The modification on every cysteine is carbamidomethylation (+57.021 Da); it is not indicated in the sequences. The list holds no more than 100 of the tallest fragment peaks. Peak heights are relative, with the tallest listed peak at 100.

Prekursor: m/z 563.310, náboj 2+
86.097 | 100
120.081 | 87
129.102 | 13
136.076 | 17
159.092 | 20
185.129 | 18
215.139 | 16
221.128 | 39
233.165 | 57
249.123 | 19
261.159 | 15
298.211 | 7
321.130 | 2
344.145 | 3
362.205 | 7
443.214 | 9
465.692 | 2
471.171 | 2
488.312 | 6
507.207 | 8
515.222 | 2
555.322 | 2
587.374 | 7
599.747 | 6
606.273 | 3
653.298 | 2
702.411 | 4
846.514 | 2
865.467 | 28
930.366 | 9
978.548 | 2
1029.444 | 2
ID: FLYDVEVLK (prob. 99%)
Modifications: none | Molecular formula: C55H84N10O15 | Intensity explained: 69% | Bond coverage: 5 of 8 | Protein: Protein arginine N-methyltransferase 7 (prmt-7, Q9XW42) | Order not fixed by the main ion series: E6-K9
Ions assigned:
86.10  L/I immonium
120.08  F immonium
129.10  y1-H2O
136.08  Y immonium
233.17  a2
261.16  b2
344.15  DVE internal
443.21  DVEV internal
488.31  y4
507.21  YDVE internal
587.37  y5
702.41  y6
865.47  y7
978.55  y8

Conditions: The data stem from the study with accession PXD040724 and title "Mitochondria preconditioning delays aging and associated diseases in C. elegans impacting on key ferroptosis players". Organism: Caenorhabditis elegans. Sample conditions: material: whole worms; extract: tryptic digest of worm lysate. Digestion: trypsin. Data were collected on Q Exactive.